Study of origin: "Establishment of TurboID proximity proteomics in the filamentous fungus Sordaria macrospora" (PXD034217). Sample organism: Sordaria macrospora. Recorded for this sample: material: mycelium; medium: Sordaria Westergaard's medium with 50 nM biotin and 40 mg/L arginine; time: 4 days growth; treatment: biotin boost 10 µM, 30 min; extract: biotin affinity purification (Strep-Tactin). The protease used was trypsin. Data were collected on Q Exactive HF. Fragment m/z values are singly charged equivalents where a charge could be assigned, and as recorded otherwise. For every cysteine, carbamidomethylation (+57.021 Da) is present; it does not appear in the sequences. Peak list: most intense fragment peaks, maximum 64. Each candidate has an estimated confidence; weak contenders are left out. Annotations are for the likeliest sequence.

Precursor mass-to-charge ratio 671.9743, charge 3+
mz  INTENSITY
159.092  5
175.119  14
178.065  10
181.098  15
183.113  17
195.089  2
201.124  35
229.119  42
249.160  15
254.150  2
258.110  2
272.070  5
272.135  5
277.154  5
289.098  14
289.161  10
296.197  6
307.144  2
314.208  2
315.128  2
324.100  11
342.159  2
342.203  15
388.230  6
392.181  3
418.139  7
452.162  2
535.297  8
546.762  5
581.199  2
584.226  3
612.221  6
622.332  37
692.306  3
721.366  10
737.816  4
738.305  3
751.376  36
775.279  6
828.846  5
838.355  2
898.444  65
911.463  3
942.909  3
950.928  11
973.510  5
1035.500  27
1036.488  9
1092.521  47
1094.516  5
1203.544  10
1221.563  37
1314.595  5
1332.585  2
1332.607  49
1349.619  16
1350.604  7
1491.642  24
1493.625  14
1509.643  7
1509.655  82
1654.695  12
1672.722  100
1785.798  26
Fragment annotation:
175.12,y1
289.16,y2
388.23,y3
535.30,y4
622.33,y5
751.38,y6
898.44,y7
1035.50,y8
1092.52,y9
546.76,y9(2+)
1221.56,y10
1349.62,y11
1509.66,y12
1672.72,y13
1785.80,y14
950.93,y15(2+)
229.12,b2
342.20,b3
272.14,y2-17
1203.54,y10-18
1332.61,y11-17
1491.64,y12-18
1654.70,y13-18
201.12,a2
314.21,a3
195.09,internal GH
249.16,internal IY-28
258.11,internal QE
277.15,internal IY
289.10,internal CQ
315.13,internal QEG
324.10,internal YC
342.16,internal GHF
392.18,internal DIY
418.14,internal CQE
452.16,internal YCQ
581.20,internal YCQE
Interpretation: LDIYCQEGHFESFVNR - confident, 99%
PTMs: only the fixed ones; Chemical formula: C89H128N24O28S; Species: Sordaria macrospora; Neutral mass: 2012.901 Da